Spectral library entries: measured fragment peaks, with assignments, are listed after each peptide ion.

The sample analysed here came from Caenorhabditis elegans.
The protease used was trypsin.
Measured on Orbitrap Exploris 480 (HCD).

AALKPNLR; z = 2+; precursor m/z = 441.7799
- m/z=120.08, I=8
- m/z=129.10, I=78
- m/z=130.09, I=2
- m/z=136.07, I=3
- m/z=141.10, I=1
- m/z=143.08, I=11 = b2
- m/z=143.12, I=1
- m/z=147.11, I=3
- m/z=157.13, I=2
- m/z=158.09, I=2 = y1-NH3
- m/z=175.12, I=6 = y1
- m/z=185.09, I=3
- m/z=199.18, I=3
- m/z=201.12, I=5
- m/z=211.14, I=1
- m/z=212.10, I=1 = int(PN)
- m/z=221.13, I=1
- m/z=229.12, I=2
- m/z=242.19, I=12 = int(LK)
- m/z=256.16, I=3 = b3
- m/z=288.20, I=1 = y2
- m/z=305.69, I=3 = y5-NH3^2+
- m/z=314.20, I=12 = y5^2+
- m/z=325.19, I=2 = int(PNL)
- m/z=370.74, I=6 = y6^2+
- m/z=385.22, I=1 = y3-NH3
- m/z=402.24, I=2 = y3
- m/z=406.26, I=10 = y7^2+
- m/z=482.27, I=3 = y4-NH3
- m/z=499.30, I=100 = y4
- m/z=519.29, I=1
- m/z=610.36, I=2 = y5-NH3
- m/z=623.28, I=1
- m/z=627.39, I=23 = y5
- m/z=645.31, I=2
- m/z=648.33, I=1
- m/z=723.45, I=1 = y6-NH3
- m/z=736.36, I=1
- m/z=740.47, I=16 = y6
- m/z=811.51, I=2 = y7
Assignment confidence: 0.99

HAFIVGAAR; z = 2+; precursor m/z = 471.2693
- m/z=120.08, I=6 = F immonium
- m/z=129.10, I=5
- m/z=130.09, I=7
- m/z=136.07, I=100
- m/z=138.07, I=6
- m/z=147.11, I=10
- m/z=164.08, I=4
- m/z=175.09, I=3
- m/z=175.12, I=9 = y1
- m/z=181.11, I=42 = a2
- m/z=183.11, I=14
- m/z=192.08, I=3
- m/z=192.10, I=32
- m/z=201.12, I=9
- m/z=202.09, I=4
- m/z=209.10, I=67 = b2
- m/z=217.09, I=2
- m/z=219.08, I=3
- m/z=219.11, I=3 = int(AF)
- m/z=229.13, I=3 = y2-NH3
- m/z=234.12, I=8
- m/z=234.14, I=5
- m/z=237.12, I=38
- m/z=246.18, I=3
- m/z=247.11, I=9
- m/z=258.14, I=7
- m/z=265.12, I=12
- m/z=272.11, I=6
- m/z=276.15, I=10
- m/z=290.11, I=3
- m/z=318.14, I=3
- m/z=319.14, I=3
- m/z=337.15, I=3
- m/z=338.16, I=15 = b3-H2O
- m/z=356.17, I=12 = b3
- m/z=357.18, I=4 = y4-NH3
- m/z=373.15, I=4
- m/z=374.21, I=11 = y4
- m/z=375.21, I=4 = b8-H2O^2+
- m/z=389.24, I=8
- m/z=397.21, I=5
- m/z=426.22, I=3
- m/z=456.25, I=2 = y5-NH3
- m/z=462.26, I=9 = prec-H2O^2+
- m/z=462.76, I=6
- m/z=469.25, I=5 = b4
- m/z=473.28, I=18 = y5
- m/z=510.25, I=2
- m/z=520.28, I=4
- m/z=544.28, I=4
- m/z=586.36, I=20 = y6
- m/z=607.31, I=15
- m/z=643.34, I=7
- m/z=660.33, I=2
- m/z=678.35, I=51
- m/z=696.38, I=2 = b7
- m/z=698.31, I=5
- m/z=715.34, I=14
- m/z=733.43, I=83 = y7
- m/z=761.38, I=3
- m/z=779.39, I=36
- m/z=779.57, I=3
- m/z=789.38, I=5
- m/z=804.47, I=55 = y8
Assignment confidence: 0.99

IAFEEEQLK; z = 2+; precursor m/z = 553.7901
- m/z=120.08, I=47 = F immonium
- m/z=126.30, I=2
- m/z=129.10, I=5 = y1-H2O
- m/z=130.07, I=3
- m/z=136.08, I=2
- m/z=147.11, I=3 = y1
- m/z=157.13, I=13 = a2
- m/z=158.09, I=2
- m/z=159.09, I=3
- m/z=172.08, I=2
- m/z=175.09, I=10
- m/z=175.12, I=10
- m/z=183.15, I=2
- m/z=185.13, I=11 = b2
- m/z=189.10, I=2
- m/z=190.09, I=4
- m/z=191.12, I=2
- m/z=200.07, I=2
- m/z=217.10, I=7
- m/z=235.11, I=74
- m/z=245.09, I=2
- m/z=249.12, I=3
- m/z=263.10, I=5
- m/z=276.17, I=3
- m/z=277.12, I=3
- m/z=369.14, I=2 = int(EEQ-H2O)
- m/z=374.22, I=4
- m/z=387.15, I=2 = int(EEQ)
- m/z=452.23, I=2
- m/z=452.72, I=2 = y7-H2O^2+
- m/z=461.73, I=3 = y7^2+
- m/z=481.21, I=2
- m/z=485.24, I=2
- m/z=486.54, I=6
- m/z=493.74, I=5
- m/z=507.87, I=2
- m/z=508.22, I=1
- m/z=517.29, I=3 = y4
- m/z=551.26, I=34
- m/z=556.25, I=2
- m/z=560.29, I=7
- m/z=574.25, I=2
- m/z=583.25, I=20
- m/z=588.25, I=3
- m/z=606.77, I=21
- m/z=607.64, I=1
- m/z=615.78, I=100
- m/z=638.77, I=10
- m/z=646.34, I=8 = y5
- m/z=647.78, I=52
- m/z=671.29, I=2
- m/z=689.31, I=6
- m/z=694.30, I=5
- m/z=723.36, I=3
- m/z=757.36, I=2 = y6-H2O
- m/z=775.38, I=9 = y6
- m/z=776.37, I=3
- m/z=820.41, I=12
- m/z=857.35, I=2
- m/z=922.44, I=21 = y7
- m/z=993.48, I=11 = y8
- m/z=1056.43, I=2
Assignment confidence: 0.99

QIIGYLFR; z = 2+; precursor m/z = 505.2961
- m/z=120.08, I=10 = F immonium
- m/z=129.07, I=11
- m/z=129.10, I=5
- m/z=136.08, I=8 = Y immonium
- m/z=164.19, I=4
- m/z=169.13, I=3
- m/z=171.11, I=5 = int(IG)
- m/z=175.12, I=14 = y1
- m/z=196.14, I=52
- m/z=197.13, I=28
- m/z=214.15, I=52 = a2
- m/z=224.14, I=26 = b2-H2O
- m/z=242.15, I=14 = b2
- m/z=305.16, I=4 = y2-NH3
- m/z=322.19, I=7 = y2
- m/z=334.17, I=4 = int(IGY)
- m/z=338.21, I=8 = b3-NH3
- m/z=395.23, I=8 = b4-NH3
- m/z=435.27, I=18 = y3
- m/z=448.25, I=7
- m/z=449.26, I=12
- m/z=496.29, I=28 = prec-H2O^2+
- m/z=562.30, I=4
- m/z=580.29, I=4
- m/z=581.29, I=10
- m/z=598.33, I=17 = y4
- m/z=655.35, I=89 = y5
- m/z=694.38, I=5
- m/z=695.37, I=4
- m/z=768.44, I=100 = y6
- m/z=773.60, I=4
- m/z=853.50, I=4
- m/z=881.52, I=7 = y7
Assignment confidence: 0.99